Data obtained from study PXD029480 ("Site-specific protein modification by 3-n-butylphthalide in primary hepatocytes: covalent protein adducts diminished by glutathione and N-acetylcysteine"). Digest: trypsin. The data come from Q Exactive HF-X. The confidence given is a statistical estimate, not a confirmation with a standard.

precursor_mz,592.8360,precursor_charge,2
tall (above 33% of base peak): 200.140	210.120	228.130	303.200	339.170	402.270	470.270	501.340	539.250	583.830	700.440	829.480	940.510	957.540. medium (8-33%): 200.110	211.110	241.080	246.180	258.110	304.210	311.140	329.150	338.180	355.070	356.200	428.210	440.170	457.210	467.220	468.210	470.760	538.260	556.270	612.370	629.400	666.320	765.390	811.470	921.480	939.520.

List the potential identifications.
#1 QVQEAQVVGVK - 99%

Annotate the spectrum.
y2 (246.180), y3 (303.200), y4 (402.270), y5 (501.340), y6 (629.400), y7 (700.440), y8 (829.480), y9 (957.540), b2 (228.130), b5 (556.270), y6-17 (612.370), y8-18 (811.470), y9-18 (939.520), y9-17 (940.510), y9-18^2+ (470.270), y9-17^2+ (470.760), b2-18 (210.120), b2-17 (211.110), b3-18 (338.180), b3-17 (339.170), b4-18 (467.220), b4-17 (468.210), b5-18 (538.260), b5-17 (539.250), b6-18 (666.320), b7-18 (765.390), b9-18 (921.480), a2 (200.140), precursor-18^2+ (583.830), int. QE (258.110)

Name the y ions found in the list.
y2, y3, y4, y5, y6, y7, y8 and y9.

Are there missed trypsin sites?
None present.